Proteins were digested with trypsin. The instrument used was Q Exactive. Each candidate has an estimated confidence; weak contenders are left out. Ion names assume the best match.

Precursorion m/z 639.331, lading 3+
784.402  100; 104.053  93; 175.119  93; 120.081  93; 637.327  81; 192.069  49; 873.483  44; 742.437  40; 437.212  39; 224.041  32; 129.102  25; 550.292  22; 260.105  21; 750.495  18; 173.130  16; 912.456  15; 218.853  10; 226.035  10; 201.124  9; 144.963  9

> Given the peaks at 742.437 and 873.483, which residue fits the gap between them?
The residue mass of methionine (M) is 131.040, which matches the gap of 131.046.

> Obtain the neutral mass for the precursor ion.
Neutral mass: 1914.971 Da; formula: (m/z − 1.00728) × 3.

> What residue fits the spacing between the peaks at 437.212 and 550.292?
The spacing of 113.080 matches leucine or isoleucine (L/I), whose residue mass is 113.084.

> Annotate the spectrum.
  175.119 y1 +R
  437.212 y3 +FD
  550.292 y4 +L
  637.327 y5 +S
  784.402 y6 +F
  912.456 y7 +Q
  742.437 b7
  873.483 b8 +M
  201.124 int. SI
  260.105 int. MQ
  104.053 M immonium
  120.081 F immonium

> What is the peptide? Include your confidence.
  KSNIVSIMMQFSLFDR | 99%